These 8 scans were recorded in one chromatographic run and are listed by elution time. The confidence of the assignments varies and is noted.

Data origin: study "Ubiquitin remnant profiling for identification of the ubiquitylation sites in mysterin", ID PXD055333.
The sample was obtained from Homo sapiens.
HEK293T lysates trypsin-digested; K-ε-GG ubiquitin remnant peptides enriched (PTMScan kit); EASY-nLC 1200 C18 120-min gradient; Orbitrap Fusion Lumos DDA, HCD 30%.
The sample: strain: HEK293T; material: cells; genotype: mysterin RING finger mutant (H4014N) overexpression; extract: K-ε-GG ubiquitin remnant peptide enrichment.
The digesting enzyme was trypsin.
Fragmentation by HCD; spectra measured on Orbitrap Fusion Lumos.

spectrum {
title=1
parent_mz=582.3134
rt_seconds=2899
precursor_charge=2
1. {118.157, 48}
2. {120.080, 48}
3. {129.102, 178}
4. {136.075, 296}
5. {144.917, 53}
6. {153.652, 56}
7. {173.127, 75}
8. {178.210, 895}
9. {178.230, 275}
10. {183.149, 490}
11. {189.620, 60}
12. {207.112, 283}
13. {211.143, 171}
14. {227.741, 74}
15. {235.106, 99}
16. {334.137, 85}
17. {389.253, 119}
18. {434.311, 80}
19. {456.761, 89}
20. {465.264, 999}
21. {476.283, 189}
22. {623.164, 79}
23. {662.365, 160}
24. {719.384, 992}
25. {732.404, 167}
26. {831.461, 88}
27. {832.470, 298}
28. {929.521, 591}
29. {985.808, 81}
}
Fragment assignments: 129.102: y1-18 | 136.075: imm. Y | 183.149: internal-PL-28 | 207.112: a2 | 211.143: internal-PL | 235.106: b2 | 389.253: y2 | 465.264: y7^2 | 476.283: y3 | 662.365: y4 | 719.384: y5 | 832.470: y6 | 929.521: y7
Peptide call: YAPLGWSK[+114.0429]K 95%
Matched intensity: 68%; Residues whose order the peaks leave open: Y1-A2, K8-K9

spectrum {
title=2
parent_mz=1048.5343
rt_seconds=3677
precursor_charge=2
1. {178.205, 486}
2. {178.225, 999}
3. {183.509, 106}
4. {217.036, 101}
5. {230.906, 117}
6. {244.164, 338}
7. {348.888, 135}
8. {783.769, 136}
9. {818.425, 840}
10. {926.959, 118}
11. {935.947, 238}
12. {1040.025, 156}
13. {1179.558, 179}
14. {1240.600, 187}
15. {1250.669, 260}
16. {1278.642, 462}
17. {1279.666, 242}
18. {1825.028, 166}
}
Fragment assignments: 244.164: y2 | 818.425: y7 | 926.959: b16^2 | 1040.025: p-17^2 | 1179.558: b10 | 1240.600: y11 | 1278.642: b11
Peptide call: LIGNESK[+114.0429]GEHVPGFC[+57.0215]LPK 60%

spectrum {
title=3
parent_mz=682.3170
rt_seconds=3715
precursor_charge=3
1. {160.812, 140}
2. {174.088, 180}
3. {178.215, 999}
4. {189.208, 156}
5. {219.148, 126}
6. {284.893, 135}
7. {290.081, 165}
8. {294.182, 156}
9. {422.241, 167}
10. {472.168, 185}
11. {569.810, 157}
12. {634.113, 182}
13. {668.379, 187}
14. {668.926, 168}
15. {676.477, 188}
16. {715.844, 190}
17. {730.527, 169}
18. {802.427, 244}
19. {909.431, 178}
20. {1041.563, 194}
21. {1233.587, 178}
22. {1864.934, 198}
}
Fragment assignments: 174.088: a2 | 294.182: y2 | 422.241: y3 | 668.379: y5
Peptide call: NSDADFQNNEK[+114.0429]FVQFK 60%

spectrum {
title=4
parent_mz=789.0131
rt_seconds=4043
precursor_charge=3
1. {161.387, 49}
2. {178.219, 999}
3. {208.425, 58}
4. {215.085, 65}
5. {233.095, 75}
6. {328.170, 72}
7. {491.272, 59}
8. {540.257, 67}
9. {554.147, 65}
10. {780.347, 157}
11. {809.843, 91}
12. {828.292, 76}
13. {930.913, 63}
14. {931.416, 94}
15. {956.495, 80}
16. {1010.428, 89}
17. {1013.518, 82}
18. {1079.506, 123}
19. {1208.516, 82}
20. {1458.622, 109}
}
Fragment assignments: 215.085: b2-18 | 233.095: b2 | 328.170: b3-18 | 540.257: y9^2 | 780.347: y7 | 809.843: y13^2 | 1010.428: y17^2 | 1079.506: y9
Peptide call: MTLC[+57.0215]AGIC[+57.0215]SYEGK[+114.0429]GGMC[+57.0215]SIR 90%
Matched intensity: 29%; Residues whose order the peaks leave open: M1-T2, C4-I7, C8-E11, G12-K13, G14-R20

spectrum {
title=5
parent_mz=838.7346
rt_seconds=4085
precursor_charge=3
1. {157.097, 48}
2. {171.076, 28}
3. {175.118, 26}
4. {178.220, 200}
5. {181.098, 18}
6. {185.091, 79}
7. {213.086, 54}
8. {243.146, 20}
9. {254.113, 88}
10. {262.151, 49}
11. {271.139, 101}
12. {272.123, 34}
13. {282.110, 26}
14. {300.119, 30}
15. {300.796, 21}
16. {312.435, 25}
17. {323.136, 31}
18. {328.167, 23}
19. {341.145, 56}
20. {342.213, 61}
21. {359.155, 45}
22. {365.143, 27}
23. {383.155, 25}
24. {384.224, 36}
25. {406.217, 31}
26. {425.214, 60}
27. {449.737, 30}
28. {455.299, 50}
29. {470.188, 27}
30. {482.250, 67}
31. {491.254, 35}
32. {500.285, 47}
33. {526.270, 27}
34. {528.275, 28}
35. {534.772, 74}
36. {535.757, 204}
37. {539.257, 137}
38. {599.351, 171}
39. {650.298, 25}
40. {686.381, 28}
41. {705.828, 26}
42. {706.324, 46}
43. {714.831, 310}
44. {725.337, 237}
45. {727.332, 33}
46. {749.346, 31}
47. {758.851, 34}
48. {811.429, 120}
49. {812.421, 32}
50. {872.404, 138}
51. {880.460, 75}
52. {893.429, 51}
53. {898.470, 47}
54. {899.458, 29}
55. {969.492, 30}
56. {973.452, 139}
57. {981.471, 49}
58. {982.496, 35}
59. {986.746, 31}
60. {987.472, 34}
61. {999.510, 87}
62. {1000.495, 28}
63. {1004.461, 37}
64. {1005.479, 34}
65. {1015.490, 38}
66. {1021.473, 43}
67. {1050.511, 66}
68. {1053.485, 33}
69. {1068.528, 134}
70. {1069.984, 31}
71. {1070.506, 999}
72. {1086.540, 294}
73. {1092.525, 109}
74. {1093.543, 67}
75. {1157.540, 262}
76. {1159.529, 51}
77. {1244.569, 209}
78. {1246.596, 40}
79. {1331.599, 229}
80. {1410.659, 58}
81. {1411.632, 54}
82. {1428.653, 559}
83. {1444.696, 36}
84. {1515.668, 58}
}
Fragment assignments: 157.097: internal-SP-28 | 175.118: y1 | 185.091: internal-SP | 213.086: internal-PD | 254.113: internal-SPS-18 | 262.151: y2 | 272.123: internal-SPS | 282.110: internal-SPD-18 | 300.119: internal-SPD | 342.213: b2 | 359.155: internal-SPSS | 365.143: internal-NYS | 406.217: b7^2 | 425.214: y3 | 449.737: b8^2 | 455.299: b3 | 491.254: b9-18^2 | 500.285: internal-K[+114.0429]LGS | 534.772: b10-18^2 | 535.757: y8^2 | 539.257: y4 | 599.351: b5 | 705.828: y12-18^2 | 714.831: y12^2 | 725.337: y5 | 749.346: y13-18^2 | 811.429: b7 | 872.404: y6 | 880.460: b8-18 | 898.470: b8 | 973.452: y7 | 999.510: b9 | 1053.485: y8-17 | 1068.528: b10-18 | 1070.506: y8 | 1086.540: b10 | 1157.540: y9 | 1244.569: y10 | 1331.599: y11 | 1411.632: y12-17 | 1428.653: y12 | 1444.696: b14
Peptide call: VK[+114.0429]LGSPDSTSPSSSPTFWNYSR 99%
Matched intensity: 75%; Residues whose order the peaks leave open: V1-K2, G4-S5, P6-D7

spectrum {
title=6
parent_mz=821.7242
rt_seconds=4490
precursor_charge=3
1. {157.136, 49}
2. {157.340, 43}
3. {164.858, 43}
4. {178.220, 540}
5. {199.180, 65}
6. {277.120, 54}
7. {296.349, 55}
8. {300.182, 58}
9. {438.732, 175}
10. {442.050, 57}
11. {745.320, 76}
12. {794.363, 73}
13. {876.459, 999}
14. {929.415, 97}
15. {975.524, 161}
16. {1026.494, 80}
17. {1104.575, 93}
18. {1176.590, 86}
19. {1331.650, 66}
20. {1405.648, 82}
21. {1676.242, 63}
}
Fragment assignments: 277.120: internal-FE | 438.732: y7^2 | 794.363: b13^2 | 876.459: y7 | 929.415: b7 | 975.524: y8 | 1104.575: y9
Peptide call: TPAQEC[+57.0215]K[+114.0429]PADFEVPETFLNR 60%

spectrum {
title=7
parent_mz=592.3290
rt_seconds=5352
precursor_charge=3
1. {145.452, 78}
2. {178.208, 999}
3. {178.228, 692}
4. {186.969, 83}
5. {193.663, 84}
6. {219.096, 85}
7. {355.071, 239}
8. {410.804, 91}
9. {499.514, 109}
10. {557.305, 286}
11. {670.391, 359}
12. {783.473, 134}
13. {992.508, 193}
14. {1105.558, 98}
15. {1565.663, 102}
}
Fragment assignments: 557.305: b5 | 670.391: b6 | 783.473: b7 | 992.508: y7
Peptide call: RTLADIIMEK[+114.0429]LTEK 50%; RTLADIIMEKLTEK[+114.0429] 10%

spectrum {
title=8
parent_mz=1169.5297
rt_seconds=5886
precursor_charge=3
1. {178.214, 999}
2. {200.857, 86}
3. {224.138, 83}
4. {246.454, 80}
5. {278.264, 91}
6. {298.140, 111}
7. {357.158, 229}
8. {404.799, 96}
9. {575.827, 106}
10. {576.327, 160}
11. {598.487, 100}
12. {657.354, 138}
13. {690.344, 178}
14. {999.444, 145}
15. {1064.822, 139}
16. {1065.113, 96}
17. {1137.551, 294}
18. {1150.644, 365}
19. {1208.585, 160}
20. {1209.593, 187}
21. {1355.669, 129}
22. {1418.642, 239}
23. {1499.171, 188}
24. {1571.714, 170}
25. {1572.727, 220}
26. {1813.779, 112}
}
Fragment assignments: 298.140: b3-18 | 357.158: internal-PVC[+57.0215] | 690.344: y5 | 1137.551: y9 | 1208.585: y10 | 1209.593: y10 iso1 | 1355.669: y11 | 1571.714: y13 | 1572.727: y13 iso1
Peptide call: DSLPVC[+57.0215]PVDASGC[+57.0215]FTTEVTDFAGQYVK[+114.0429]DADK 55%; DSLPVC[+57.0215]PVDASGC[+57.0215]FTTEVTDFAGQYVKDADK[+114.0429] 5%